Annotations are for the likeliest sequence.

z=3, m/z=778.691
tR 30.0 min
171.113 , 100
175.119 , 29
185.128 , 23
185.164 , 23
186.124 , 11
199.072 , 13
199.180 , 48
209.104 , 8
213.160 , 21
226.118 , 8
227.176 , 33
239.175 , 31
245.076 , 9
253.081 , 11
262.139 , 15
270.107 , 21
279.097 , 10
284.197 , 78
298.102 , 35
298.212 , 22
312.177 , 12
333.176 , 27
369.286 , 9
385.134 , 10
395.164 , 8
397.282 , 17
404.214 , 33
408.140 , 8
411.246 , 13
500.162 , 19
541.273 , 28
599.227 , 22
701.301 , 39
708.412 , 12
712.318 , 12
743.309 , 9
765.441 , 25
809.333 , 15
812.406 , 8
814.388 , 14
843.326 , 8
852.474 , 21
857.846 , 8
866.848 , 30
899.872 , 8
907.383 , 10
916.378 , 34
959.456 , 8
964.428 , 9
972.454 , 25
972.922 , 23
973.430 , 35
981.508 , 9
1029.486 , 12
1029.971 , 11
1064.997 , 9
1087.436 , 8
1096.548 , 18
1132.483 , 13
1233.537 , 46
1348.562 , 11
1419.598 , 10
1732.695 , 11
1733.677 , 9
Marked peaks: none made
Best candidate: unassigned
Precursor neutral mass: 2333.051 Da

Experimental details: The sample material stems from Homo sapiens. Digestion of the proteins employed trypsin. The fragmentation method was HCD, and the measurements were made on Q Exactive.